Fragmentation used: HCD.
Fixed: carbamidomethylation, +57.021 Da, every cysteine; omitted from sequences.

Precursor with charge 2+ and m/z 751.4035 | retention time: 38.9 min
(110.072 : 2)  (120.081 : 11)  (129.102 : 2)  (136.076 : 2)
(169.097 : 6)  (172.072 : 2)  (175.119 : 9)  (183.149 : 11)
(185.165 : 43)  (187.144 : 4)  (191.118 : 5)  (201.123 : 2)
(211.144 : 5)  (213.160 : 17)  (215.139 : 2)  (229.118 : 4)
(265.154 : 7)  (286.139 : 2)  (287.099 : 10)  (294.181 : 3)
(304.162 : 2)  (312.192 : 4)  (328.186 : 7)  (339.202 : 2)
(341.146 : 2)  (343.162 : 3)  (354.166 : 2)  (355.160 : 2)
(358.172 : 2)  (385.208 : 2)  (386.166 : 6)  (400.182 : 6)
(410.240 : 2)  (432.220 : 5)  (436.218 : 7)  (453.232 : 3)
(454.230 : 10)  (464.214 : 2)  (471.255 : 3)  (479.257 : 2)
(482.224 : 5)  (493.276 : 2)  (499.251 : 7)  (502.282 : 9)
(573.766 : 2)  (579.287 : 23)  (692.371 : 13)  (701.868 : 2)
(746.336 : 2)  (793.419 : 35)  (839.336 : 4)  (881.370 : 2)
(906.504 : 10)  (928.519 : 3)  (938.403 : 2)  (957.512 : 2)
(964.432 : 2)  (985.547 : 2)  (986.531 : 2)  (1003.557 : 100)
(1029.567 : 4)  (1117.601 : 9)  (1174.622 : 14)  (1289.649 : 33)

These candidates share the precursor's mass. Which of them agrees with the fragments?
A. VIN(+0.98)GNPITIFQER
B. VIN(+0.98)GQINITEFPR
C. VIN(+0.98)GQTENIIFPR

A, peptide VIN(+0.98)GNPITIFQER.

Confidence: confident
Ion assignments: 120.081 = immonium F, 172.072 = internal-GN, 175.119 = y_1, 183.149 = internal-PI-CO, 185.165 = a_2, 187.144 = internal-IT-CO, 201.123 = internal-IN(+0.98)-CO, 211.144 = internal-PI, 213.160 = b_2, 215.139 = internal-IT, 229.118 = internal-IN(+0.98), 286.139 = internal-IN(+0.98)G, 287.099 = internal-N(+0.98)GN, 294.181 = internal-PIT-H2O, 304.162 = y_2, 312.192 = internal-PIT, 328.186 = b_3, 385.208 = b_4, 400.182 = internal-IN(+0.98)GN, 432.220 = y_3, 471.255 = a_5, 482.224 = b_5-NH3, 493.276 = y_8-H2O 2+, 499.251 = b_5, 502.282 = y_8 2+, 579.287 = y_4, 692.371 = y_5, 701.868 = y_12 2+, 793.419 = y_6, 906.504 = y_7, 985.547 = y_8-H2O, 986.531 = y_8-NH3, 1003.557 = y_8, 1117.601 = y_9, 1174.622 = y_10, 1289.649 = y_11